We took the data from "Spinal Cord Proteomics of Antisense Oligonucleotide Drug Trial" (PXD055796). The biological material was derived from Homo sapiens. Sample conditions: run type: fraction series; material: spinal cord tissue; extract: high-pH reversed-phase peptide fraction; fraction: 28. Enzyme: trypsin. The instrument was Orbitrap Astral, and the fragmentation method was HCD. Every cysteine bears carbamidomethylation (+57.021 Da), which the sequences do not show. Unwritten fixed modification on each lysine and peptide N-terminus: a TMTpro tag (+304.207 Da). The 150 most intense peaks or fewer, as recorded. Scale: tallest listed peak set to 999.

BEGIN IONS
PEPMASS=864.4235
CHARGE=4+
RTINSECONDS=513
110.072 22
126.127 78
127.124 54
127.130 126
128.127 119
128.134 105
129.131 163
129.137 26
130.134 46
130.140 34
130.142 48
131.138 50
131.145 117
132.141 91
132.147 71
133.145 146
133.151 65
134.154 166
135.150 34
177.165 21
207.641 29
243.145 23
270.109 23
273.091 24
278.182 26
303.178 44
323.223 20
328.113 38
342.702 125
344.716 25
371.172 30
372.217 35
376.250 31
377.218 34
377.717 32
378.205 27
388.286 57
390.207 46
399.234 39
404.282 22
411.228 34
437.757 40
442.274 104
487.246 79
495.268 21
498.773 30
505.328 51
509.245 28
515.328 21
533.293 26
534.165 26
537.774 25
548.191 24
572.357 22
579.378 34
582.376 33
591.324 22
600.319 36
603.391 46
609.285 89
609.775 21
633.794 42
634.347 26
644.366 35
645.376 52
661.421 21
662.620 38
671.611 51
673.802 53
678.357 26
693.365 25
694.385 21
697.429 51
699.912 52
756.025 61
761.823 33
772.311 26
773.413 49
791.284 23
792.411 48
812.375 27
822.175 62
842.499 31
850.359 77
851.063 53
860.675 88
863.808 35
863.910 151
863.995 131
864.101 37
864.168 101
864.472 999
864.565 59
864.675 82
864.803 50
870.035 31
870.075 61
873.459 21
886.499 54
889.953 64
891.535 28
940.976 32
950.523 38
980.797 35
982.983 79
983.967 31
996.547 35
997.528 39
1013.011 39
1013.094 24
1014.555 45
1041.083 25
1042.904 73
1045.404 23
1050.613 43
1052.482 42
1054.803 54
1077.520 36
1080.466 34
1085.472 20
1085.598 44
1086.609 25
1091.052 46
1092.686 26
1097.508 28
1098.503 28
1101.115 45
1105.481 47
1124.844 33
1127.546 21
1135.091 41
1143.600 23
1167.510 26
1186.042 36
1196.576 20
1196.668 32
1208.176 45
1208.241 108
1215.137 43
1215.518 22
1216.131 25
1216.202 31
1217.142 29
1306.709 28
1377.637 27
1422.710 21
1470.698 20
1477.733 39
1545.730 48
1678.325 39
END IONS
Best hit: HLESSDEDEKMDEESAQIEEVLQR
ID confidence: high
Molecular formula: C131[13C]14H234N34[15N]4O56S
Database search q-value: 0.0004
Protein: Utrophin (UTRN, P46939)
Order taken from the database: S4-D6, E7-D8, D12-E13, E14-S15, V21-L22, Q23-R24
Identified fragments: 110.072 immonium H, 126.127 reporter ion, 127.124 reporter ion, 127.130 reporter ion, 128.127 reporter ion, 128.134 reporter ion, 129.131 reporter ion, 129.137 reporter ion, 130.134 reporter ion, 130.140 reporter ion, 130.142 reporter ion, 131.138 reporter ion, 131.145 reporter ion, 132.141 reporter ion, 132.147 reporter ion, 133.145 reporter ion, 133.151 reporter ion, 134.154 reporter ion, 135.150 reporter ion, 278.182 b2(2+), 303.178 y2, 342.702 b3(2+), 377.218 b4-H2O(2+), 377.717 b4-H2O(2+) 13C, 378.205 y6-H2O(2+), 399.234 y3-NH3, 442.274 b1, 487.246 b6(2+), 498.773 y8-H2O(2+), 515.328 y4, 609.285 b8(2+), 644.366 y5, 673.802 b9(2+), 773.413 y6, 886.499 y7, 889.953 b10(2+), 980.797 b20(3+), 996.547 y8-H2O, 997.528 y8-NH3, 1014.555 y8, 1077.520 b13(2+), 1085.598 y9, 1086.609 y9 13C, 1377.637 y21-NH3(2+), 1470.698 b20(2+), 1545.730 y13